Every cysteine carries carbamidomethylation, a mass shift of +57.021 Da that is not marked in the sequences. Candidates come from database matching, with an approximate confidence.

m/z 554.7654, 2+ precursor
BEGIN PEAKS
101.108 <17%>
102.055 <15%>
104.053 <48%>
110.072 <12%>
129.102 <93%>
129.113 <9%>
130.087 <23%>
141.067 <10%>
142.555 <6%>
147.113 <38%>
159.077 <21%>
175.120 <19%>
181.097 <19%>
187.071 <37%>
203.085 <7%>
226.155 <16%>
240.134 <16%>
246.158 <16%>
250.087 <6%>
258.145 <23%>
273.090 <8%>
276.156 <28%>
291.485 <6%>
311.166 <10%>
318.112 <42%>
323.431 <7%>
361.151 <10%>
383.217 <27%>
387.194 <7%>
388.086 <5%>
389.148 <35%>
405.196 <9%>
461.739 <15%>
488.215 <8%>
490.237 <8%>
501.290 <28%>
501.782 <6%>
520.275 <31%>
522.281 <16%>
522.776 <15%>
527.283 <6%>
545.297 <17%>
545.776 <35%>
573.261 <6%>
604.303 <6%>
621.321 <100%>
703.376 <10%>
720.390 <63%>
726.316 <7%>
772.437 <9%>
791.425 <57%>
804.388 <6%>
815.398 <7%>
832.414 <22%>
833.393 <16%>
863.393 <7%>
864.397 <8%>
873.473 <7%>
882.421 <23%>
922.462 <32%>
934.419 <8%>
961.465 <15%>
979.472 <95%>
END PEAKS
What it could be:
1. GEMAVTHHAR, very strong
PTMs: none
Molecular formula: C45H73N17O14S
Error: -7.3 ppm
Share of listed intensity explained: 49%
Cleavages seen: 8 of 9
Observed mass: 1107.516 Da
Specificity: one end was not made by the enzyme
Interpreted peaks:
BEGIN PEAKS
101.108 <17%> "unknown"
102.055 <15%> "immonium E"
104.053 <48%> "immonium M"
110.072 <12%> "immonium H"
129.102 <93%> "unknown"
129.113 <9%> "immonium R"
130.087 <23%> "unknown"
141.067 <10%> "unknown"
142.555 <6%> "unknown"
147.113 <38%> "unknown"
159.077 <21%> "a2+"
175.120 <19%> "y1+"
181.097 <19%> "unknown"
187.071 <37%> "b2+"
203.085 <7%> "internal-MA"
226.155 <16%> "unknown"
240.134 <16%> "unknown"
246.158 <16%> "y2+"
250.087 <6%> "unknown"
258.145 <23%> "unknown"
273.090 <8%> "unknown"
276.156 <28%> "unknown"
291.485 <6%> "unknown"
311.166 <10%> "y5++"
318.112 <42%> "b3+"
323.431 <7%> "unknown"
361.151 <10%> "a4+"
383.217 <27%> "y3+"
387.194 <7%> "unknown"
388.086 <5%> "unknown"
389.148 <35%> "b4+"
405.196 <9%> "unknown"
461.739 <15%> "y8++"
488.215 <8%> "b5+"
490.237 <8%> "unknown"
501.290 <28%> "unknown"
501.782 <6%> "unknown"
520.275 <31%> "y4+"
522.281 <16%> "unknown"
522.776 <15%> "unknown"
527.283 <6%> "unknown"
545.297 <17%> "unknown"
545.776 <35%> "unknown"
573.261 <6%> "unknown"
604.303 <6%> "y5-NH3+"
621.321 <100%> "y5+"
703.376 <10%> "y6-NH3+"
720.390 <63%> "y6+"
726.316 <7%> "b7+"
772.437 <9%> "unknown"
791.425 <57%> "y7+"
804.388 <6%> "unknown"
815.398 <7%> "unknown"
832.414 <22%> "unknown"
833.393 <16%> "unknown"
863.393 <7%> "b8+"
864.397 <8%> "unknown"
873.473 <7%> "unknown"
882.421 <23%> "unknown"
922.462 <32%> "y8+"
934.419 <8%> "b9+"
961.465 <15%> "unknown"
979.472 <95%> "unknown"
END PEAKS

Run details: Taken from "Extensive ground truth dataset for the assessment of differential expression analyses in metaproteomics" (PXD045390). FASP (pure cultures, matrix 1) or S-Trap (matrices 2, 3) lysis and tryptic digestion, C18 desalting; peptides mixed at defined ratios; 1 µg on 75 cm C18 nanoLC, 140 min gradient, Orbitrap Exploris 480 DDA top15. The protein sample was treated with trypsin for digestion. MS/MS on Orbitrap Exploris 480, fragmentation by HCD.